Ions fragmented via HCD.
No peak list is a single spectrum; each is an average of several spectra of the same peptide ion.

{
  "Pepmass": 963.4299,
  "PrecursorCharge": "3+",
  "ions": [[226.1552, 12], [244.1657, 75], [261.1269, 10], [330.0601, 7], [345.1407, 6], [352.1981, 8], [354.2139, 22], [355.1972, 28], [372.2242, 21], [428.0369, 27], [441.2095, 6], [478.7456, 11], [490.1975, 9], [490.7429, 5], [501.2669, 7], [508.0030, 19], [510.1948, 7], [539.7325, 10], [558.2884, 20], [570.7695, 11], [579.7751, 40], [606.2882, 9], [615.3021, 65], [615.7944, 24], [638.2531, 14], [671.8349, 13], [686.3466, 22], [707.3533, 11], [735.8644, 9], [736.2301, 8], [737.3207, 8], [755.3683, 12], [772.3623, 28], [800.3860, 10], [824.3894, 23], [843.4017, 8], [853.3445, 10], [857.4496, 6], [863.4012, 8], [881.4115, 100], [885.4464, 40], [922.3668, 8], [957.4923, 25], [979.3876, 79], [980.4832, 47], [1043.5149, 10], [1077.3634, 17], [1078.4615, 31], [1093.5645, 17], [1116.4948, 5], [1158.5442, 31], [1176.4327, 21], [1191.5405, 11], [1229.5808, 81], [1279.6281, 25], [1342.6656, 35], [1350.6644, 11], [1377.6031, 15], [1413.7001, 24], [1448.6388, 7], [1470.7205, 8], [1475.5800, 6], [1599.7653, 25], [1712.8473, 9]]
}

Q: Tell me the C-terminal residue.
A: That is lysine (K).

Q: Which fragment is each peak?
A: y2 244.1657 | y3 372.2242 | y4 501.2669 | y5 558.2884 | y7 686.3466 | y8 853.3445 | y10 1077.3634 | y11 1176.4327 | y14 1475.5800 | b3 352.1981 | b6 772.3623 | b7 885.4464 | b8 2+ 478.7456 | b9 1043.5149 | b10 1158.5442 | b10 2+ 579.7751 | b11 1229.5808 | b12 1342.6656 | b12 2+ 671.8349 | b13 1413.7001 | b13 2+ 707.3533 | b14 1470.7205 | b14 2+ 735.8644 | b15 1599.7653 | b15 2+ 800.3860 | b16 1712.8473 | y2-H2O 226.1552 | y3-H2O 354.2139 | y3-NH3 355.1972 | y8-H3PO4 755.3683 | y9-H3PO4 922.3668 | y10-H3PO4 979.3876 | y10-H3PO4 2+ 490.1975 | y11-H3PO4 1078.4615 | y11-H3PO4 2+ 539.7325 | y12-H3PO4 1191.5405 | y14-H3PO4 1377.6031 | y15-H3PO4 1448.6388 | b10-H2O 2+ 570.7695 | b11-H2O 2+ 606.2882 | a7 857.4496 | internal-ASDA 345.1407

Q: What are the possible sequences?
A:
1. LTHYEQLASDALAGEIVGS[Phospho]S[Phospho]AGGEQPK: 99%